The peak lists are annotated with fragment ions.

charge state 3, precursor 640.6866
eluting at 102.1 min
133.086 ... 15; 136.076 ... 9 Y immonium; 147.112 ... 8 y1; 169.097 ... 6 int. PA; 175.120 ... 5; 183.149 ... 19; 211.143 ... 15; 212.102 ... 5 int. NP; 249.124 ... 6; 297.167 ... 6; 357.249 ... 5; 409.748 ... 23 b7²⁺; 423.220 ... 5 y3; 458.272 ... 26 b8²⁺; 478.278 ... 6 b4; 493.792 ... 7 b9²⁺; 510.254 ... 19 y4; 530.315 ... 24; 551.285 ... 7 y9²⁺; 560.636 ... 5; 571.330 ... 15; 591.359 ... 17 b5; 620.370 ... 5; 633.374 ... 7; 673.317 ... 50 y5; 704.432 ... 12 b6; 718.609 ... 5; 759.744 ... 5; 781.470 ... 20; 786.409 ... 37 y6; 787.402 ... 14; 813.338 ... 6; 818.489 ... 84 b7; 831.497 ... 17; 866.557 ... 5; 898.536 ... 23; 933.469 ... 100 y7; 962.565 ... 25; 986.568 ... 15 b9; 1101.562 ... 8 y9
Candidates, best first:
* VLQHILNPAFLYSFEK picked at isotope +1	90%
Calculated monoisotopic mass: 1918.0353 Da
Share of listed intensity explained: 64%
Protein match: Transformation/transcription domain-associated protein (TRRAP, Q9Y4A5)
Location: 1772-1787
Species: Homo sapiens

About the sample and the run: Sample origin: Homo sapiens. Experimental condition: strain: U2OS; treatment: hydroxyurea; time: 2 h; extract: His10-SUMO-2 conjugate purification (denaturing). For digestion, trypsin was used. Fragmentation | HCD.